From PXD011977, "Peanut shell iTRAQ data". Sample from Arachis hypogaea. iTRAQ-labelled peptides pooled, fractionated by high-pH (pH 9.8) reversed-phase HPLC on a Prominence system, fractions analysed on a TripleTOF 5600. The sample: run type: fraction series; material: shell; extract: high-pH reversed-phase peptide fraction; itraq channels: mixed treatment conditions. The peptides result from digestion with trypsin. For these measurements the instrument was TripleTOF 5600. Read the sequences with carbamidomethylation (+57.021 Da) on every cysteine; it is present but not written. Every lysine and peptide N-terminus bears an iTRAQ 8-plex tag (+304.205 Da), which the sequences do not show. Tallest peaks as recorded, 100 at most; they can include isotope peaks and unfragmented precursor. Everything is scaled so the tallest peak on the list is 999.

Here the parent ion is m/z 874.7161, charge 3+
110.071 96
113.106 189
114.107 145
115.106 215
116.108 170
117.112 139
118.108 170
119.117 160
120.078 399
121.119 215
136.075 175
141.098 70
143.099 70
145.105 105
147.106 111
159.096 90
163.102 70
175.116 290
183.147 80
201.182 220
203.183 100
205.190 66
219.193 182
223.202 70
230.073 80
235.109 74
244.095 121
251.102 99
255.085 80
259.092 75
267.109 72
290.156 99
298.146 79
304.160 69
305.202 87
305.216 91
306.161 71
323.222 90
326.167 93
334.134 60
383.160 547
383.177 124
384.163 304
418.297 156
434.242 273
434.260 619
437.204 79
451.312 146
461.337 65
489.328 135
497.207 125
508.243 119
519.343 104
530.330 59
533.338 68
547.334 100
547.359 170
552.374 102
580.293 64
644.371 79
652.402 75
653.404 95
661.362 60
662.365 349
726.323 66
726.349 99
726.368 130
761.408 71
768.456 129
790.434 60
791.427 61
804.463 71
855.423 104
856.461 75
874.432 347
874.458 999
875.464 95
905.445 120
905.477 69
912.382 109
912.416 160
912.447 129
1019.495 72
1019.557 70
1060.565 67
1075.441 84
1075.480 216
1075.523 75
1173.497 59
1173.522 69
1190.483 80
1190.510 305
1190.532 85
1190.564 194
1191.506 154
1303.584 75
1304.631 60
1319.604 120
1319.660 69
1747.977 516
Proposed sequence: EIDQDNDGQIDYGEFAAMMR (prob. 99%)
Modifications: only the fixed ones
Molecular formula: C103[13C]7H168N29[15N]O40S2
Calculated mass: 2621.1681 Da
Error: -15.9 ppm
Bond coverage: 15 of 19
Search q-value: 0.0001
Fragment assignments: y1 at 175.116; y2 at 306.161; y3 at 437.204; y4 at 508.243; y6 at 726.349; y8 at 912.416; y9 at 1075.480; y10 at 1190.510; y11 at 1303.584; b1 at 434.260; b2 at 547.334; b3 at 662.365; b4 at 790.434; b5 at 905.445; b6 at 1019.495; b9 at 1319.604; y10-NH3 at 1173.497; b3-H2O at 644.371; b8-H2O at 1173.522; a2 at 519.343; YGEF internal at 497.207; immonium Y at 136.075; whole tag at 305.216; reporter ion at 113.106; reporter ion at 114.107; reporter ion at 115.106; reporter ion at 116.108; reporter ion at 117.112; reporter ion at 118.108; reporter ion at 119.117; reporter ion at 121.119; y10 13C at 1191.506